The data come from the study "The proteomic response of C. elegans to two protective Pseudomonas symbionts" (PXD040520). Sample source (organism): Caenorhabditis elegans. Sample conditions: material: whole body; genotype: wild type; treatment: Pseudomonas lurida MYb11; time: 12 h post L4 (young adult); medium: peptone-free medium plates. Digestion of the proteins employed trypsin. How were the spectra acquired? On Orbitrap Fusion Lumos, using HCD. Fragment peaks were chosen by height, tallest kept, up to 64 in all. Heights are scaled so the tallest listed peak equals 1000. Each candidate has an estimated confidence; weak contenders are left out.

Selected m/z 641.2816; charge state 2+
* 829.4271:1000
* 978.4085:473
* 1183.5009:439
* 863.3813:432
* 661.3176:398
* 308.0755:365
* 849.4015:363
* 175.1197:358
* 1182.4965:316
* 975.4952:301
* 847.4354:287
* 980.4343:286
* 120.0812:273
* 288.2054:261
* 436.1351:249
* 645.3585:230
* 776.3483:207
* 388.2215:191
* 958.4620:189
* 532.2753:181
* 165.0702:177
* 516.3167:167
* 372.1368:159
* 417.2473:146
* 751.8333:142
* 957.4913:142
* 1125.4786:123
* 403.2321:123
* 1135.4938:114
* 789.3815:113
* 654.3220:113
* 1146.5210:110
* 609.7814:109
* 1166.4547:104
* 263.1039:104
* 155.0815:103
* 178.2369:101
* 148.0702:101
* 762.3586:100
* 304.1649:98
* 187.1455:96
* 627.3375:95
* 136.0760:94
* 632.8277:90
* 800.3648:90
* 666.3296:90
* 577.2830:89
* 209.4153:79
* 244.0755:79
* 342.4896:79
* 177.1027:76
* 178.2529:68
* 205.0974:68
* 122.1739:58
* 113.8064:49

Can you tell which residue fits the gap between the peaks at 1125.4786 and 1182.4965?
That is a gap of 57.0179, so it matches glycine (G) (residue mass 57.0215).

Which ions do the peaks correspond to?
120.0812: imm(F)
175.1197: y1
304.1649: b3
403.2321: y3
532.2753: y4
661.3176: y5
776.3483: y6
863.3813: y7
978.4085: b9
1125.4786: y9
1182.4965: y10
1183.5009: y10+i

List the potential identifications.
VGFDSDEEVER (near certain)

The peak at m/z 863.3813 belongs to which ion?
The peak at m/z 863.3813 is the ion y7, which here means the last 7 residues (SDEEVER), charge 1+.

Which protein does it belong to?
dTDP-D-glucose 4,6-dehydratase (rml-4, Q17556), residues 368 to 378.

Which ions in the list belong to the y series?
y1, y3, y4, y5, y6, y7, y9 and y10.